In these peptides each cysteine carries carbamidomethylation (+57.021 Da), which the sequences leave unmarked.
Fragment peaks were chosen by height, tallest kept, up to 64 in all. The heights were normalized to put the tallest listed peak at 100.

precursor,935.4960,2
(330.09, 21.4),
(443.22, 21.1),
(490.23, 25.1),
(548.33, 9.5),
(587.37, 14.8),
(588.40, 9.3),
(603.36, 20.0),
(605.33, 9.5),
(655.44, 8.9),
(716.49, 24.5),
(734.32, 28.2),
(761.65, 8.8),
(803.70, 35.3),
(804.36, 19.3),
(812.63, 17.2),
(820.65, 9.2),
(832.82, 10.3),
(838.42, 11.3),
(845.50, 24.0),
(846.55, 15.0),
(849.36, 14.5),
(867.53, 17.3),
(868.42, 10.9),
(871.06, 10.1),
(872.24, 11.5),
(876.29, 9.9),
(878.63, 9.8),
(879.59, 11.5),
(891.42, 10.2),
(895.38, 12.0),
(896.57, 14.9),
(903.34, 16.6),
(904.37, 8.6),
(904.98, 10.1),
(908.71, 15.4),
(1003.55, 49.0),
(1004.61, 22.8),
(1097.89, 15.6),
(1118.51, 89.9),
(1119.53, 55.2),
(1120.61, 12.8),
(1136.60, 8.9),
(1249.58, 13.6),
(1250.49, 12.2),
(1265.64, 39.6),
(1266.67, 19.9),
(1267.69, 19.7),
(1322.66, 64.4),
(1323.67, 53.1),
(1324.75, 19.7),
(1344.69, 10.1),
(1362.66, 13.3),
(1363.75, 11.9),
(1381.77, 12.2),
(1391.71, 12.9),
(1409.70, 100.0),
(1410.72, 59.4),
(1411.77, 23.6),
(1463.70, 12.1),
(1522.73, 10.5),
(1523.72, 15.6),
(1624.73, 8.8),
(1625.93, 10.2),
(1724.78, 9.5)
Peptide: VFTISGFDASELLTEIK - 0.99
PTMs: none; Monoisotopic mass: 1868.9771 Da; Precursor mass error: +0.2 ppm; Protein match: BRCT domain-containing protein (TCDM_08492, V5BGQ7); Protein positions: 643-659; Residues whose order the peaks leave open: V1-F2, A9-S10, T14-K17
Explained peaks: y4 at 490.23, y5 at 603.36, y6 at 716.49, y7 at 845.50, y9 at 1003.55, y10 at 1118.51, y11 at 1265.64, y12 at 1322.66, y13 at 1409.70, y14 at 1522.73, y15(2+) at 812.63, b5 at 548.33, b6 at 605.33, b8 at 867.53, y13-H2O at 1391.71, y15-H2O(2+) at 803.70, b3-H2O at 330.09, b4-H2O at 443.22, b6-H2O at 587.37, b7-H2O at 734.32, b8-H2O at 849.36, b11-H2O at 1136.60, b12-H2O at 1249.58, b13-H2O at 1362.66, b14-H2O at 1463.70, y7+i at 846.55, b8+i at 868.42, y9+i at 1004.61, y10+i at 1119.53, b12-H2O+i at 1250.49, y11+i at 1266.67, y12+i at 1323.67, b13-H2O+i at 1363.75, y13+i at 1410.72

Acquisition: Species sampled: Trypanosoma cruzi Dm28c. Digest: trypsin. Recorded on LTQ Orbitrap XL ETD. Fragment m/z values are accurate only to about 0.5.